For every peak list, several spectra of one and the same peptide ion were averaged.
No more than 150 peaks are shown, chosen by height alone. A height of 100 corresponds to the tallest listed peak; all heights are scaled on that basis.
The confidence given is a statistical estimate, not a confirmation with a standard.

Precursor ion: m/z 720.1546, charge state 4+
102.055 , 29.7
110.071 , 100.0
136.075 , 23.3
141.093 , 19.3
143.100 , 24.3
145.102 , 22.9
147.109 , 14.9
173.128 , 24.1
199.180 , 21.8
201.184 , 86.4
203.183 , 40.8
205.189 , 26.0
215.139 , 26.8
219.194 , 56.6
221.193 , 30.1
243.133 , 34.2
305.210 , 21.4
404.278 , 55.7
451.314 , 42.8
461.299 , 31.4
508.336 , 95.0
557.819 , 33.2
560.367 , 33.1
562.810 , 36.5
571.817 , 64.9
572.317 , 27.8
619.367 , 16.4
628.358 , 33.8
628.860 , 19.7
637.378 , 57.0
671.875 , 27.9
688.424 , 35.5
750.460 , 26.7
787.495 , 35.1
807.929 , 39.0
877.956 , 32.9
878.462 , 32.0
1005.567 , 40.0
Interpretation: (itraq8)-VGVAGVMSHISTGGGASLELLEGK(itraq8)
Posterior probability: 99%
Annotated peaks: 110.071 (imm H), 508.336 (y2), 571.817 (b9^2), 637.378 (y3), 404.278 (b1), 451.314 (y1), 1005.567 (b8), 807.929 (b15^2), 562.810 (b9-H2O^2), 688.424 (b5), 787.495 (b6), 243.133 (internal LE), 628.358 (b10^2), 560.367 (b3), 877.956 (b17-H2O^2), 878.462 (b17-H2O^2 iso1), 461.299 (b2), 102.055 (imm E), 671.875 (b11^2), 572.317 (b9^2 iso1), 215.139 (internal LE-CO), 750.460 (y4), 305.210 (intact tag), 628.860 (b10^2 iso1), 619.367 (y3-H2O)

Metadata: Organism: Arabidopsis thaliana. Precursor fragmentation: HCD.